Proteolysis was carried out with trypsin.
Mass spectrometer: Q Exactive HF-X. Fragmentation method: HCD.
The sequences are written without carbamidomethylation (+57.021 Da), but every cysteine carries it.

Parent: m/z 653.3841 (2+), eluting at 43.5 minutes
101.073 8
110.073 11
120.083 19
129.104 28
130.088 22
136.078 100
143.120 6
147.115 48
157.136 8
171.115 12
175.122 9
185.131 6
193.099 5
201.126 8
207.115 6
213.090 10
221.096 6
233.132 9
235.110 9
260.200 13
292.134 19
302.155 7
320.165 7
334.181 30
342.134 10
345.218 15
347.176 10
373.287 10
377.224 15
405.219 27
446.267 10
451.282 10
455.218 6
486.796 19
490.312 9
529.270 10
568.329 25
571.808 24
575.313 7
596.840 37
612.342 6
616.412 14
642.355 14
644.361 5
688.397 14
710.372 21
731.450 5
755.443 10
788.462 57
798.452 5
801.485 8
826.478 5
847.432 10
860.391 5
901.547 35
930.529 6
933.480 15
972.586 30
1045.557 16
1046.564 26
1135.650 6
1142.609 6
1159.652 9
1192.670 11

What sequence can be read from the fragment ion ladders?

Precursor m/z = 653.3841, charge = 2+, neutral mass = 1304.754 Da.

Take water plus a proton (19.018) as the start and read the y series from the C-terminus:
y1 147.115: +128.097 = K
y2 260.200: +113.085 = L/I
y3 373.287: +113.087 = L/I
y5 616.412: +243.125 = possibly D + K, or R + S
y7 788.462: +172.050 = possibly D + G
y8 901.547: +113.085 = L/I
y9 972.586: +71.039 = A
y10 1135.650: +163.064 = Y
y11 1192.670: +57.020 = G
What remains between the final y ion and the whole peptide (MH+)? 113.09 = L/I

Beginning at a proton (1.007), read the b ions from the N-terminus:
b2 171.115: +170.108 = possibly A + V, or G + L/I
b3 334.181: +163.066 = Y
b4 405.219: +71.038 = A
b ion 933.480: +528.261 = residues not identified by this step
b ion 1046.564: +113.084 = L/I
b ion 1159.652: +113.088 = L/I
Gap from the last b ion to MH+ - H2O: 128.10 = K

Combined: LGYAL<172.050><243.125>LLK. These steps give only the mass of each gap. Each L may be isoleucine.

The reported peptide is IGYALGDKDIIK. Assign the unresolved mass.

Gap 172.050 -> GD (172.048)
Gap 243.125 -> KD (243.122)
Total: 1304.734 Da calculated, 1304.754 Da from the precursor.

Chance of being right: 99%
Peak assignments: 129.104 -> y1-H2O | 130.088 -> y1-NH3 | 136.078 -> Y immonium | 143.120 -> a2 | 147.115 -> y1 | 157.136 -> int. AL-CO | 171.115 -> b2 | 185.131 -> int. AL | 193.099 -> int. GY-CO | 207.115 -> int. YA-CO | 221.096 -> int. GY | 235.110 -> int. YA | 260.200 -> y2 | 292.134 -> int. GYA | 334.181 -> b3 | 373.287 -> y3 | 377.224 -> a4 | 405.219 -> b4 | 451.282 -> y8++ | 486.796 -> y9++ | 568.329 -> y10++ | 596.840 -> y11++ | 616.412 -> y5 | 788.462 -> y7 | 901.547 -> y8 | 933.480 -> b9 | 972.586 -> y9 | 1046.564 -> b10 | 1135.650 -> y10 | 1159.652 -> b11 | 1192.670 -> y11
Likely also present: YPDEILETPTK, 2+, precursor 653.34. Ions: 345.218 -> y3 | 446.267 -> y4 | 575.313 -> y5 | 688.397 -> y6 | 801.485 -> y7 | 930.529 -> y8 | 1045.557 -> y9 | 1142.609 -> y10